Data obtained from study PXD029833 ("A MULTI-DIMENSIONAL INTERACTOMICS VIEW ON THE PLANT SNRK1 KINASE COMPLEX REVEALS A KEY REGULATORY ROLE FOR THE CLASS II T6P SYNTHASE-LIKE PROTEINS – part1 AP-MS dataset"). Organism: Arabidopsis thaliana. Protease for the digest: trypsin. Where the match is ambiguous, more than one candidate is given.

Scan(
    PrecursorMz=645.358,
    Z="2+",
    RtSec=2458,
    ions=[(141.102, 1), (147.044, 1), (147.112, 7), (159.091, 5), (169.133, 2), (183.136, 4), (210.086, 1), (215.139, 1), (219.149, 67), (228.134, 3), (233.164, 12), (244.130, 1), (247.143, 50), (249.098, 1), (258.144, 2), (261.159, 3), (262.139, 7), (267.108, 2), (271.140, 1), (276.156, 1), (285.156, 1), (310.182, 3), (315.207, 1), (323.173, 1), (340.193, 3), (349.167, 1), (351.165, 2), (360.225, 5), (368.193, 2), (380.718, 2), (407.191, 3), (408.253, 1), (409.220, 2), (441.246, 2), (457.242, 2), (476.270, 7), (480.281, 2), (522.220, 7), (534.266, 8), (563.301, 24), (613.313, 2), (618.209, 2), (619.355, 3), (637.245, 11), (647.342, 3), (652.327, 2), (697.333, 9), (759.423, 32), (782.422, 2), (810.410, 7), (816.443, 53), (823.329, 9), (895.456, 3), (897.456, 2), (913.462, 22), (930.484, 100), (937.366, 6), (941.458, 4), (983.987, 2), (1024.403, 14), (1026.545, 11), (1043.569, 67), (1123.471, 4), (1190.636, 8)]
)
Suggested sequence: VFINGPVSTLDK
Confidence: high
Alternative assignments: n/a
Elemental formula: C59H96N14O18; Share of listed intensity explained: 78%; Peptide ends: one end was not made by the enzyme; Order not fixed by the main ion series: P6-V7, T9-L10
Explained peaks:
147.112 → y1
262.139 → y2
476.270 → y4
563.301 → y5
759.423 → y7
816.443 → y8
930.484 → y9
1043.569 → y10
1190.636 → y11
247.143 → b2
360.225 → b3
244.130 → y2-H2O
323.173 → y6-NH3++
913.462 → y9-NH3
1026.545 → y10-NH3
457.242 → b4-NH3
219.149 → a2
215.139 → internal TL
228.134 → internal IN
233.164 → internal FI-CO
261.159 → internal FI
285.156 → internal ING
368.193 → internal NGPV
613.313 → internal PVSTLD